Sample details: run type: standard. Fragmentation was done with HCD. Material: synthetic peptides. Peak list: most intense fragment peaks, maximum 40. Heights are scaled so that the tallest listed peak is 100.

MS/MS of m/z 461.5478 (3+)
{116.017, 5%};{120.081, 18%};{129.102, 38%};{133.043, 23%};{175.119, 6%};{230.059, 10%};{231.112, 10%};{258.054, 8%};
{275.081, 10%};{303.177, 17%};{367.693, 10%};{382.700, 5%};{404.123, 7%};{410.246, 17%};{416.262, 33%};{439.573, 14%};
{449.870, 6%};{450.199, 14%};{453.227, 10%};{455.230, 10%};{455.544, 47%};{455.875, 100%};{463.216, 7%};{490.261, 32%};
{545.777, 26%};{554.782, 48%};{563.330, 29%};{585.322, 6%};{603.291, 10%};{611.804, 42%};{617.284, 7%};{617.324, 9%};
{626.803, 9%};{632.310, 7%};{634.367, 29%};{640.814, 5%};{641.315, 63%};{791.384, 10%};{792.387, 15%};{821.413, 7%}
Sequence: C(+57.02)NEC(+57.02)GKAFIQR
Assignment confidence: near certain
Other candidates: none found
Molecular formula: C56H91N19O18S2
Precursor error: -1.1 ppm
Explained intensity: 64%
Order not shown by the fragments: G5-K6
Peak labels: immonium F (120.08); a1 (133.04); y1 (175.12); b2-NH3 (258.05); b2 (275.08); y2 (303.18); b3 (404.12); y7 2+ (410.25); y3 (416.26); precursor-H2O 3+ (455.54); precursor-NH3 3+ (455.88); y8 2+ (490.26); y9-H2O 2+ (545.78); y9 2+ (554.78); y4 (563.33); y10-NH3 2+ (603.29); y10 2+ (611.80); y5 (634.37)